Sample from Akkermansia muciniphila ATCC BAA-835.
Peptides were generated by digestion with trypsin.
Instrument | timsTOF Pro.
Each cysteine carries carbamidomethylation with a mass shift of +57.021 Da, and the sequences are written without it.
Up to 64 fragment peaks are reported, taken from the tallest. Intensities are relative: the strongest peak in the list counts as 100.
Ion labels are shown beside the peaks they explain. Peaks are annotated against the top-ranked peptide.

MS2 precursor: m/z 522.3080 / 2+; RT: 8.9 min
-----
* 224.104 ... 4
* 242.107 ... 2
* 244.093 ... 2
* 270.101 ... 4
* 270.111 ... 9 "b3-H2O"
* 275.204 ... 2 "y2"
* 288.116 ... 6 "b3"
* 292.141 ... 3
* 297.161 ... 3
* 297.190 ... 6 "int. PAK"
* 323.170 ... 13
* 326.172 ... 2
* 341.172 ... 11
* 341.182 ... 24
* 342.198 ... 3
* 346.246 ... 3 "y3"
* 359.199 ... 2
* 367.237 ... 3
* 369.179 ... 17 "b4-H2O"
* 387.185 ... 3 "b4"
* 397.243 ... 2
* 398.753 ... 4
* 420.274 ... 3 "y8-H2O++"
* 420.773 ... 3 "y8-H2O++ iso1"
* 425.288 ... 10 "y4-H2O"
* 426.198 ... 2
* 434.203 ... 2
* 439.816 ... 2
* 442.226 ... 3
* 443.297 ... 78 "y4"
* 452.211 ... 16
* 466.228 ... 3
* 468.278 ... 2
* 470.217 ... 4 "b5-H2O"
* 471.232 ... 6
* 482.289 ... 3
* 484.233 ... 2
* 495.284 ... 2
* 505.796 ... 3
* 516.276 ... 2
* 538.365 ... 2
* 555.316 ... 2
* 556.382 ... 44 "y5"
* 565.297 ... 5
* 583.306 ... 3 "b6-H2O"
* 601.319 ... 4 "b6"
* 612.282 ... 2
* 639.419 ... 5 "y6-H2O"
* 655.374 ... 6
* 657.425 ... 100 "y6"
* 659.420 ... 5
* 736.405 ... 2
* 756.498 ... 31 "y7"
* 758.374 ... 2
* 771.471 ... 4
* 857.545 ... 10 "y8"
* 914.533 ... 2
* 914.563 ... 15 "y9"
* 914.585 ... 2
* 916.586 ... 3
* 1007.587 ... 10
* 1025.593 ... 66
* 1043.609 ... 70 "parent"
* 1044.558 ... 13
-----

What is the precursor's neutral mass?
Using (m/z − 1.00728) × 2, the mass is 1042.601 Da.

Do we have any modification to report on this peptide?
Nope.

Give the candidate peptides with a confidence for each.
EGTVTLPAKK (very strong, 99%)

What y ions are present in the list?
y2, y3, y4, y5, y6, y7, y8 and y9.